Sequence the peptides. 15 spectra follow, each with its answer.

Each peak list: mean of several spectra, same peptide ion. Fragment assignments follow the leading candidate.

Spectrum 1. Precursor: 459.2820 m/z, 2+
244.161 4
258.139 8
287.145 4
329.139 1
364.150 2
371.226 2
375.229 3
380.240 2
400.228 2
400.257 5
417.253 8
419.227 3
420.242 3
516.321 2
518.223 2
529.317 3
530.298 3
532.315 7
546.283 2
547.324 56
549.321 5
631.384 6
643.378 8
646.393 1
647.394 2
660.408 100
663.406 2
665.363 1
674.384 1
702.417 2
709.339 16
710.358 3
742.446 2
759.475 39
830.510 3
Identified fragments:
244.16  y2
400.26  y3
547.32  y4
660.41  y5
759.48  y6
380.24  y6^2
830.51  y7
258.14  b3
371.23  b4
674.38  b6
529.32  y4-H2O
530.30  y4-NH3
643.38  y5-NH3
742.45  y6-NH3
646.39  a6
417.25  LFR internal
516.32  VLFR internal
Top hit: SAVLFRPK
Match confidence: confident, 99%
Close rivals: nothing close

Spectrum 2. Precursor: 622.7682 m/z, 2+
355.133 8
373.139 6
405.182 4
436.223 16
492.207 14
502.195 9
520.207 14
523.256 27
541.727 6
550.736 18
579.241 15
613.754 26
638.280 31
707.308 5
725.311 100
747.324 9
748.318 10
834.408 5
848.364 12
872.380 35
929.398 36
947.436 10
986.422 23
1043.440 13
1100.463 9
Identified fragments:
436.22  y4
523.26  y5
638.28  y6
725.31  y7
872.38  y8
929.40  y9
986.42  y10
1043.44  y11
1100.46  y12
550.74  y12^2
579.24  y13^2
373.14  b6
520.21  b7
707.31  y7-H2O
541.73  y12-H2O^2
355.13  b6-H2O
502.20  b7-H2O
492.21  a7
613.75  prec-H2O^2
Top hit: SGGGGGFSDSGFGR
Match confidence: confident, 99%
Close rivals: nothing close

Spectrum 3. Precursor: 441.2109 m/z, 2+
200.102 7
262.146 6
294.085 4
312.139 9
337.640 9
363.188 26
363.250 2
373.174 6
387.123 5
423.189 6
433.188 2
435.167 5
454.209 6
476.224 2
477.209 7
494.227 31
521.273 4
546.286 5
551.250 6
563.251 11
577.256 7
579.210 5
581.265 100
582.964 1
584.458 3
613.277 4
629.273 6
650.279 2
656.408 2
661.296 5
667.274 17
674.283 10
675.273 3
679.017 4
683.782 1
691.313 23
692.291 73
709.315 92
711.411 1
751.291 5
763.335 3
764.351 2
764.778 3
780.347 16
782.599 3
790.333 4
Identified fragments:
262.15  y2
363.19  y3
494.23  y4
581.27  y5
709.32  y6
780.35  y7
476.22  y4-H2O
477.21  y4-NH3
563.25  y5-H2O
691.31  y6-H2O
692.29  y6-NH3
763.34  y7-NH3
200.10  AQ internal
764.35  y7-NH3+i
Top hit: TAQSMTSR
Match confidence: confident, 99%
Close rivals: nothing close

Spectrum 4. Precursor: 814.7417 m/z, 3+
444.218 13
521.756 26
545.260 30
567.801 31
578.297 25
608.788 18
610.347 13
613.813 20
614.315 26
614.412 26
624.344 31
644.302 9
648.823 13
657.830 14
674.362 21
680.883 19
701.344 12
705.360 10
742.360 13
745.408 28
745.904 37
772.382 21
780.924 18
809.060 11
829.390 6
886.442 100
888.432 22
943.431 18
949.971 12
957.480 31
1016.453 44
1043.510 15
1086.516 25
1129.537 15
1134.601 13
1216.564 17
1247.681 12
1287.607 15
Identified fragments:
545.26  y5
772.38  y7
444.22  y8^2
1016.45  y9
1129.54  y10
1216.56  y11
608.79  y11^2
1287.61  y12
644.30  y12^2
742.36  b7
829.39  b8
943.43  b9
809.06  prec-NH3^3
Top hit: QQLSDGLSNVLASLEDNLSDAPR
Match confidence: probable, 90%
Close rivals: nothing close

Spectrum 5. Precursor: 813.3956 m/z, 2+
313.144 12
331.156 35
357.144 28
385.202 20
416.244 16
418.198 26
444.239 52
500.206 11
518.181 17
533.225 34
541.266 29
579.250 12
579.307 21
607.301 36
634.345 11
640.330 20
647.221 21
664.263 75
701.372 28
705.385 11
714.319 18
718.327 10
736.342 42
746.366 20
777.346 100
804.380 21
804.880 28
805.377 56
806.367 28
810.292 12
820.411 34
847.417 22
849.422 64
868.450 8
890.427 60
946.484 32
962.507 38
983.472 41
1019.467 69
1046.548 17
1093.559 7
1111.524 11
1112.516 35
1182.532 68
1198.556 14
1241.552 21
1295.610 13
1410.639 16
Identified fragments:
418.20  y3
533.23  y4
664.26  y5
777.35  y6
890.43  y7
1019.47  y8
1182.53  y9
1295.61  y10
1410.64  y11
331.16  b3
444.24  b4
607.30  b5
736.34  b6
849.42  b7
962.51  b8
313.14  b3-H2O
718.33  b6-H2O
416.24  a4
579.31  a5
804.38  prec-H2O^2
804.88  prec-H2O^2+i
Top hit: SKDIYEILMDENR
Match confidence: confident, 99%
Close rivals: nothing close

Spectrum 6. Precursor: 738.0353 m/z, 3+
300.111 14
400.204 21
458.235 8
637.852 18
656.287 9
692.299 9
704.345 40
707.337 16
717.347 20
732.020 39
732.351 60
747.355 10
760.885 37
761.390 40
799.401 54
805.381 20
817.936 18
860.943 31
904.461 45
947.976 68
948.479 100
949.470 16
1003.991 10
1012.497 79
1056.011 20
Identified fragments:
799.40  y7
400.20  y7^2
704.35  y12^2
760.89  y13^2
860.94  y15^2
904.46  y16^2
947.98  y17^2
1012.50  y18^2
1056.01  y19^2
692.30  b7
805.38  b8
707.34  b13^2
1003.99  y18-NH3^2
300.11  b3-H2O
747.36  b14-NH3^2
732.02  prec-H2O^3
732.35  prec-NH3^3
761.39  y13^2+i
948.48  y17^2+i
Top hit: TSESSSLLQEHTLPIMGPER
Match confidence: probable, 90%
Close rivals: nothing close

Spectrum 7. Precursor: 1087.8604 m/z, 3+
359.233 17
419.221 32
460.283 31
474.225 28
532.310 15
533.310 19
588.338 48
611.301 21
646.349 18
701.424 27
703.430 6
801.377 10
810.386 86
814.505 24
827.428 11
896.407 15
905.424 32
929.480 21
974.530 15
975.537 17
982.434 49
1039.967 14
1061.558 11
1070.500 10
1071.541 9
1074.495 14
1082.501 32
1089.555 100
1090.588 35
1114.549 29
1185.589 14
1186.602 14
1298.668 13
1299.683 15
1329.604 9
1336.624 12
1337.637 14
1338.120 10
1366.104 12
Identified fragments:
359.23  y3
460.28  y4
588.34  y5
701.42  y6
814.51  y7
974.53  y8
1061.56  y9
611.30  y10^2
1336.62  y11
810.39  y14^2
896.41  y16^2
982.43  y18^2
1074.50  y20^2
419.22  b4
532.31  b5
646.35  b7
929.48  b9
1114.55  b11
1185.59  b12
1298.67  b13
801.38  y14-H2O^2
474.23  SC[+57.0215]LI internal
975.54  y8+i
1186.60  b12+i
1299.68  b13+i
1337.64  y11+i
Top hit: SLFAIGGPWNAAIDGGDPSVDC[+57.0215]SC[+57.0215]LIQTAIR
Match confidence: confident, 99%
Close rivals: nothing close

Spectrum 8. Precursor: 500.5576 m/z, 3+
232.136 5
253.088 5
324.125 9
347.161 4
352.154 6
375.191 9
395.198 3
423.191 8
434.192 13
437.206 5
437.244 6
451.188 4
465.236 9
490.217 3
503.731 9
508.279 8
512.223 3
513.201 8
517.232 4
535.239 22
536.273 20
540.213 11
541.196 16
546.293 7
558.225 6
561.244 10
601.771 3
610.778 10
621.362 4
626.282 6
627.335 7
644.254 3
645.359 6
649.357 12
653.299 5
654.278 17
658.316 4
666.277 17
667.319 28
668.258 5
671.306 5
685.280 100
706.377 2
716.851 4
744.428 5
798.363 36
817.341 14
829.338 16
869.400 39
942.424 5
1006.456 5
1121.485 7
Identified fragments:
232.14  y2
347.16  y3
434.19  y4
535.24  y5
666.28  y6
829.34  y7
942.42  y8
558.23  b4
671.31  b5
517.23  y5-H2O
540.21  b4-H2O
541.20  b4-NH3
653.30  b5-H2O
654.28  b5-NH3
817.34  b6-NH3
Top hit: QEYHIYMTSDGR
Match confidence: confident, 99%
Close rivals: nothing close

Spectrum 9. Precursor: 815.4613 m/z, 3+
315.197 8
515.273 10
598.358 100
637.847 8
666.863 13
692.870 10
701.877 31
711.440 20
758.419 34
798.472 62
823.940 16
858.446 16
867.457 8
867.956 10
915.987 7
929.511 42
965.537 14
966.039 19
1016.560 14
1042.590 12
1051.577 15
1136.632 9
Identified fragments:
598.36  y6
711.44  y7
798.47  y8
929.51  y9
1042.59  y10
965.54  y19^2
1051.58  y21^2
1136.63  y23^2
515.27  b6
637.85  b13^2
701.88  b15^2
758.42  b16^2
823.94  b17^2
867.46  b18^2
692.87  b15-H2O^2
858.45  b18-H2O^2
867.96  b18^2+i
966.04  y19^2+i
Top hit: TAGLATPLEHVALGALMSLPLAAAR
Match confidence: probable, 90%
Close rivals: nothing close

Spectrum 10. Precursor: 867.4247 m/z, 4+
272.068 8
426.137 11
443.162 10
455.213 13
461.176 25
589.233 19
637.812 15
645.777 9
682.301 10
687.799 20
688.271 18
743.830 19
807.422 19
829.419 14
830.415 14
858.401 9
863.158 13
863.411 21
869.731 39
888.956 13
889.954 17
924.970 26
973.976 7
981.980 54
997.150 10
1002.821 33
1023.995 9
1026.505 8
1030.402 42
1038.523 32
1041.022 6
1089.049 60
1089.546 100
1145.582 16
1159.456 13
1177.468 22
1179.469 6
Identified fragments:
829.42  y8
807.42  y15^2
888.96  y16^2
981.98  y18^2
1038.52  y19^2
1089.05  y20^2
1145.58  y21^2
1002.82  y27^3
1026.51  y28^3
461.18  b4
1030.40  b9
1177.47  b10
272.07  b2-NH3
443.16  b4-H2O
1159.46  b10-H2O
863.16  prec-NH3^4
455.21  PELD internal
830.42  y8+i
863.41  prec-NH3^4+i
1089.55  y20^2+i
Top hit: QC[+57.0215]TAPELDDFLTLDAYNLIVAHHPGASPC[+57.0215]KL
Match confidence: probable, 90%
Close rivals: nothing close

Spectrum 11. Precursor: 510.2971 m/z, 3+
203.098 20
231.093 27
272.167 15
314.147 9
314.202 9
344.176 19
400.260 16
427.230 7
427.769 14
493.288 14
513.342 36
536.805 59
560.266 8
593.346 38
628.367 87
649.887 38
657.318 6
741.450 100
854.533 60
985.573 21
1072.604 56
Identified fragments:
272.17  y2
400.26  y3
513.34  y4
628.37  y5
741.45  y6
854.53  y7
427.77  y7^2
985.57  y8
493.29  y8^2
1072.60  y9
536.81  y9^2
593.35  y10^2
649.89  y11^2
231.09  b2
344.18  b3
657.32  b6-H2O
203.10  a2
314.20  LIS internal
Top hit: TELISMLLDLKPR
Match confidence: confident, 99%
Close rivals: nothing close

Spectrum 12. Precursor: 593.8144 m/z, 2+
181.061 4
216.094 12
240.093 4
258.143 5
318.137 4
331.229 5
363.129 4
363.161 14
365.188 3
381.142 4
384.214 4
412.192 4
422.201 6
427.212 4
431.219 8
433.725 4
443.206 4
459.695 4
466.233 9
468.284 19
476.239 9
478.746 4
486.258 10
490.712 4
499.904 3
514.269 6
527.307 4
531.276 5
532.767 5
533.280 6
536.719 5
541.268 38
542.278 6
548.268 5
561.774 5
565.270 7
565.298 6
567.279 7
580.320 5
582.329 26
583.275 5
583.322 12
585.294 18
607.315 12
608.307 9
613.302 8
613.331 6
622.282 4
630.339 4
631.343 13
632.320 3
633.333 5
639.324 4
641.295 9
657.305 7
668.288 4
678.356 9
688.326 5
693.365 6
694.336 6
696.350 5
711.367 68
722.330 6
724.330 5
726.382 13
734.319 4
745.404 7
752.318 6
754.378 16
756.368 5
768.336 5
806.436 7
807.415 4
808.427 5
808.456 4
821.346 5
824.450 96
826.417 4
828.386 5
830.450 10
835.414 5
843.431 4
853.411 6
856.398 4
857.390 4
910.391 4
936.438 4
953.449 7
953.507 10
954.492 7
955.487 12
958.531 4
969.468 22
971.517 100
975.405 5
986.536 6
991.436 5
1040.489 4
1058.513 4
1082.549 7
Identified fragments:
331.23  y3
468.28  y4
582.33  y5
711.37  y6
824.45  y7
971.52  y8
486.26  y8^2
216.09  b2
363.16  b3
476.24  b4
969.47  b8
1040.49  b9
565.30  y5-NH3
693.37  y6-H2O
694.34  y6-NH3
806.44  y7-H2O
807.42  y7-NH3
953.51  y8-H2O
954.49  y8-NH3
1082.55  y9-NH3
585.29  prec-NH3^2
365.19  NHL internal
381.14  ENH internal
583.32  y5+i
Top hit: SQFLENHLAK
Match confidence: confident, 99%
Close rivals: nothing close

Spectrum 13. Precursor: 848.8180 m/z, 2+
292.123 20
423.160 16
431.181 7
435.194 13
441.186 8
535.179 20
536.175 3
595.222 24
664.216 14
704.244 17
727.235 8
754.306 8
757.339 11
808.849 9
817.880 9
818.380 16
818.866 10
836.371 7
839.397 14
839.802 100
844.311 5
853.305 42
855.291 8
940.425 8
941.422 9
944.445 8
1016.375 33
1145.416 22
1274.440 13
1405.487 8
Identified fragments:
435.19  y3
595.22  y4
853.31  y6
1016.38  y7
1145.42  y8
1274.44  y9
1405.49  y10
292.12  b2
423.16  b3
844.31  b6
535.18  b4-NH3
664.22  b5-NH3
839.80  prec-H2O^2
536.18  b4-NH3+i
Top hit: QYMEEYEEC[+57.0215]MER
Match confidence: confident, 99%
Close rivals: nothing close

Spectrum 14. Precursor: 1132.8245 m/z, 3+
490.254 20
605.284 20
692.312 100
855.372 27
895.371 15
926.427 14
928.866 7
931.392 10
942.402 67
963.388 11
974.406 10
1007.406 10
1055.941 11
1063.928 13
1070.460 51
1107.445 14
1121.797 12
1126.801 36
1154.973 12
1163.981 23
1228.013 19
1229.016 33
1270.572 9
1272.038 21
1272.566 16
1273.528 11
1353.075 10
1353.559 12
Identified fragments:
490.25  y4
605.28  y5
692.31  y6
855.37  y7
942.40  y8
1070.46  y9
1270.57  y11
895.37  y16^2
974.41  y18^2
1055.94  y19^2
926.43  b9
963.39  b19^2
1063.93  b21^2
1107.45  b22^2
1163.98  b23^2
1228.01  b24^2
1154.97  b23-H2O^2
1126.80  prec-H2O^3
Top hit: SAMHTVAEVSSADYSAC[+57.0215]SASNSIQSYSDQNTK
Match confidence: probable, 90%
Close rivals: nothing close

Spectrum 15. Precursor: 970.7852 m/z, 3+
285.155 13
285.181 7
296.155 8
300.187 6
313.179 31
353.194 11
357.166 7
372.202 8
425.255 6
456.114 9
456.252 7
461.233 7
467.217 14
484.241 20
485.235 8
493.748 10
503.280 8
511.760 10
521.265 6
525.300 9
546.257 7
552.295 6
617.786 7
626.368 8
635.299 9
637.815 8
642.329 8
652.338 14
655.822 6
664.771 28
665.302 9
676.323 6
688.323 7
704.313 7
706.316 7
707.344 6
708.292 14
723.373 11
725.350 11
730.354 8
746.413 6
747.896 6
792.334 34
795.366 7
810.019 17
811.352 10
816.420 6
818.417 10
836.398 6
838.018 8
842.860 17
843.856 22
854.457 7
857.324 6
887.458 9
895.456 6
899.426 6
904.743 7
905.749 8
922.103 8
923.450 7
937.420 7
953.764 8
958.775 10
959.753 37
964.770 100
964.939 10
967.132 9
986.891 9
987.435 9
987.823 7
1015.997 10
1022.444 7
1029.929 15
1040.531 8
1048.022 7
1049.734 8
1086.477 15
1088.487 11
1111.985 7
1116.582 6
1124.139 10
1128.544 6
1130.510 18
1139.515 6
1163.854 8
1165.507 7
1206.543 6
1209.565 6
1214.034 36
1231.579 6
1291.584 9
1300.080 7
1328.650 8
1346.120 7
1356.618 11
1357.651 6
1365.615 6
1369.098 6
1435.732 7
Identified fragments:
425.26  y3
664.77  y10^2
708.29  y11^2
792.33  y13^2
842.86  y14^2
1029.93  y17^2
1086.48  y18^2
1165.51  y20^2
1214.03  y21^2
313.18  b3
484.24  b5
652.34  b7
1040.53  b11
296.16  b3-NH3
467.22  b5-NH3
635.30  b7-NH3
1209.57  b12-NH3
285.18  a3
456.25  a5
964.77  prec-H2O^3
285.16  LGN internal
357.17  TPAS internal
Top hit: QALGNPASLSTWTPASPNC[+57.0215]C[+57.0215]AWDHLR
Match confidence: probable, 90%
Close rivals: nothing close

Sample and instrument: Sample from Zea mays. Ion dissociation was performed by CID.